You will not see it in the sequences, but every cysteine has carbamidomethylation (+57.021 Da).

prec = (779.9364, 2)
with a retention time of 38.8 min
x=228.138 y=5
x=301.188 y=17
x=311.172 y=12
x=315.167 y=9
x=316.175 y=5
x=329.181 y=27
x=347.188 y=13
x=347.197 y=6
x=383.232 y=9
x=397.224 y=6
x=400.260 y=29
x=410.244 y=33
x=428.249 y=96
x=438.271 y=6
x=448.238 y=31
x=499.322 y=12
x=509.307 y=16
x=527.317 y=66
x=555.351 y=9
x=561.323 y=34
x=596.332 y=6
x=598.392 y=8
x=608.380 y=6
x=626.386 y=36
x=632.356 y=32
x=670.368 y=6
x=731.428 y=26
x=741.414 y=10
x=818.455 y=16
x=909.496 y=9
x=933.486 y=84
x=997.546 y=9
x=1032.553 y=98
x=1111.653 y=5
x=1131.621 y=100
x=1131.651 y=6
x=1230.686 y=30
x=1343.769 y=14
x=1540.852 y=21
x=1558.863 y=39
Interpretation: AGSLVVVDSVALTEAK - secure
Theoretical neutral mass: 1557.8614 Da; Precursor error: -2.0 ppm; Bond coverage: 11 of 15; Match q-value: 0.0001; Protein: Large ribosomal subunit protein uL4 (rplD, B8H4D5); Organism: Caulobacter vibrioides; Order taken from the database: A1-S3, E14-K16
Peak labels:
301.188 → a4
311.172 → b4-H2O
329.181 → b4
347.188 → y3
410.244 → b5-H2O
428.249 → b5
448.238 → y4
499.322 → a6
509.307 → b6-H2O
527.317 → b6
561.323 → y5
598.392 → a7
608.380 → b7-H2O
626.386 → b7
632.356 → y6
731.428 → y7
741.414 → b8
818.455 → y8
909.496 → b10-H2O
933.486 → y9
1032.553 → y10
1131.621 → y11
1230.686 → y12
1343.769 → y13
1558.863 → parent

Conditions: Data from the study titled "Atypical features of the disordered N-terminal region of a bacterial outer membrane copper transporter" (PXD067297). The biological material was derived from Caulobacter vibrioides NA1000. Conditions of this sample: strain: NA1000; medium: PYE. The sample was digested using trypsin. What were the spectra measured on? timsTOF Pro.